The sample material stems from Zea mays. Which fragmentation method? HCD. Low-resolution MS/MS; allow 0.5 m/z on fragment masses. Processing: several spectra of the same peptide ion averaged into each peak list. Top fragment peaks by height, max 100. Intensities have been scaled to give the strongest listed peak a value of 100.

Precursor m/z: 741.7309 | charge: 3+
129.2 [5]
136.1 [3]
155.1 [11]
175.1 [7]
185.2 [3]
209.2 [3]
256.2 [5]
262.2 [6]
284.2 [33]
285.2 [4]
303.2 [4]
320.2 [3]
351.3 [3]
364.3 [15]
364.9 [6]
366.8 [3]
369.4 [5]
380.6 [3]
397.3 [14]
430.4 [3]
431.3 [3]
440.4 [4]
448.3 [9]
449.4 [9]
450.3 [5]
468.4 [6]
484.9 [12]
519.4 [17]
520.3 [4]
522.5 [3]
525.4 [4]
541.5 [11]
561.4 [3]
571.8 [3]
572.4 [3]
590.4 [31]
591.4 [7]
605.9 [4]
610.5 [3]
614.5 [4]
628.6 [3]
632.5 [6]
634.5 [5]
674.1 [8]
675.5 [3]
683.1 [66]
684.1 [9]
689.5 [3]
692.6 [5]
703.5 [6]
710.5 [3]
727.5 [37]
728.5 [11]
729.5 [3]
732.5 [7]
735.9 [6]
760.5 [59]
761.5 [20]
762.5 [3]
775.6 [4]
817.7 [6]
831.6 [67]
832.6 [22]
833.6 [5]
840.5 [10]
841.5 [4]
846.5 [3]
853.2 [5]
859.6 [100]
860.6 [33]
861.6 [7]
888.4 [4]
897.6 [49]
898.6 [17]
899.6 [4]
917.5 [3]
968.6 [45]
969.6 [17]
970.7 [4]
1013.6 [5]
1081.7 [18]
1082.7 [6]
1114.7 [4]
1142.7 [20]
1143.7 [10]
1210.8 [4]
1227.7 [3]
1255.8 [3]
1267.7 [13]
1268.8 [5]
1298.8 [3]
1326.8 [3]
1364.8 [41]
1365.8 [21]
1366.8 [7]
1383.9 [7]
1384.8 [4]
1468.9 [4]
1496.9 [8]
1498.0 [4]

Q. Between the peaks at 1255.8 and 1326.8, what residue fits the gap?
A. Between the peaks lies a gap of 71.0, matching alanine (A), for which the residue mass is 71.0.

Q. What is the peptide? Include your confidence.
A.
#1 YRGALAAGVPGELAGLHAAWSR [confident, 99%]

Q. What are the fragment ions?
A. 175.1 y1, 262.2 y2, 303.2 b2-NH3, 320.2 b2, 364.3 y6 2+, 448.3 y3 or b4, 449.4 y8 2+, 484.9 y9 2+, 519.4 y4, 520.3 y4 13C, 541.5 y10 2+, 561.4 b5, 590.4 y5, 591.4 y5 13C, 605.9 y11 2+, 614.5 b6-H2O, 628.6 b13 2+, 632.5 b6, 634.5 y12 2+, 674.1 y13-H2O 2+, 675.5 a7, 683.1 y13 2+, 692.6 b15 2+, 703.5 b7, 710.5 y6-NH3, 727.5 y6, 728.5 y6 13C, 760.5 b8, 761.5 b8 13C, 817.7 b17 2+, 831.6 a9 or y17 2+, 840.5 y7, 853.2 b18 2+, 859.6 b9, 860.6 b9 13C, 897.6 y8, 898.6 y8 13C, 968.6 y9, 969.6 y9 13C, 1013.6 b11, 1081.7 y10, 1082.7 y10 13C, 1142.7 b12, 1143.7 b12 13C, 1210.8 y11, 1255.8 b13, 1267.7 y12, 1268.8 y12 13C, 1326.8 b14, 1364.8 y13, 1365.8 y13 13C, 1383.9 b15, 1384.8 b15 13C, 1496.9 b16, 1498.0 b16 13C

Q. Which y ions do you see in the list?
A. y1, y2, y4, y5, y6, y7, y8, y9, y10, y11, y12 and y13.

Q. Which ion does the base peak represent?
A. You are looking at b9 at m/z 859.6, which corresponds to the first 9 residues (YRGALAAGV), charge 1+.